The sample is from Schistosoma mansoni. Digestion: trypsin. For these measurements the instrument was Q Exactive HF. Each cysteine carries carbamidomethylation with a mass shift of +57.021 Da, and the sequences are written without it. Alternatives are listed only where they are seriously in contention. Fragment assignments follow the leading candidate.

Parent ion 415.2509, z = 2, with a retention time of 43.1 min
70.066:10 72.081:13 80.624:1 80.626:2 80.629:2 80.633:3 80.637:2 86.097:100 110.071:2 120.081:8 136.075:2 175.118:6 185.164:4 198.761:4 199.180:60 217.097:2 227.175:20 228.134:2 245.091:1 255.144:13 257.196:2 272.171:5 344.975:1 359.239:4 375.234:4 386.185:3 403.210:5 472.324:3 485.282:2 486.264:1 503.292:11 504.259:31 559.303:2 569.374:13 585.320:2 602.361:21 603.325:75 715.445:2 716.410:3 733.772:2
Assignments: 86.097 (imm(L/I)), 603.325 (y5), 199.180 (a2), 504.259 (y4), 227.175 (b2), 72.081 (imm(V)), 255.144 (y2-NH3), 70.066 (imm(P)), 175.118 (y1), 403.210 (y3), 272.171 (y2), 386.185 (y3-NH3), 716.410 (y6), 585.320 (y5-H2O)
Peptide: LIVTMPR
How sure: firm, 99%
Could also be: n/a
Calculated monoisotopic mass: 828.4891 Da | Mass error: -2.3 ppm | Backbone bonds with an ion: 6 of 6 | Precursor neutral mass: 828.487 Da | Order not shown by the fragments: none